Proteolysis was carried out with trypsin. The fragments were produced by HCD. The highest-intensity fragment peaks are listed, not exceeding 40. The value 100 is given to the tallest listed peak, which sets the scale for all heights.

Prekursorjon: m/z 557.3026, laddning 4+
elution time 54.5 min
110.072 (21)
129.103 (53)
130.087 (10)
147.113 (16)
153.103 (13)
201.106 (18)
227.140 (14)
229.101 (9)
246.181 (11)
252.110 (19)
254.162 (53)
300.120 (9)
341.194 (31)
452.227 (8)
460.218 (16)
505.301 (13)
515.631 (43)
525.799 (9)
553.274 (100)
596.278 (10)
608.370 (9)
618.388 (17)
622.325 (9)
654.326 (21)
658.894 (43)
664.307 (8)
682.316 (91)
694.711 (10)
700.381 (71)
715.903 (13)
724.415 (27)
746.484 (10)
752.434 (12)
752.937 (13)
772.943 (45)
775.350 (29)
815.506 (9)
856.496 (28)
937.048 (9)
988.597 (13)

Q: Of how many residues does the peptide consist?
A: The peptide is 20 residues long.

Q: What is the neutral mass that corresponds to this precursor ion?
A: Neutral mass: 2225.181 Da; formula: (m/z − 1.00728) × 4.

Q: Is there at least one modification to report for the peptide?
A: Negative.

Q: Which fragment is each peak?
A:
- y1, 147.113
- y5, 505.301
- y6, 618.388
- y7, 746.484
- y9, 988.597
- y11++, 608.370
- y12++, 658.894
- y13++, 724.415
- y14++, 772.943
- y14+++, 515.631
- b2, 254.162
- b3, 341.194
- b5, 553.274
- b6, 682.316
- y1-H2O, 129.103
- y1-NH3, 130.087
- y13-NH3++, 715.903
- b6-H2O, 664.307
- a6, 654.326
- int PM-CO, 201.106
- int PM, 229.101
- int SPD, 300.120

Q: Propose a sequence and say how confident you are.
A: RPSPDEPMTNLELKISASLK - 99%

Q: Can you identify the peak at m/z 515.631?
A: That's y14+++ at m/z 515.631, in other words the last 14 residues (PMTNLELKISASLK), charge 3+.

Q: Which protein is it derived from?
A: Cysteine and histidine-rich domain-containing protein 1 (CHORDC1, Q9UHD1), residues 108 to 127.

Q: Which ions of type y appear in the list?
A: y1, y5, y6, y7, y9, y11, y12, y13 and y14.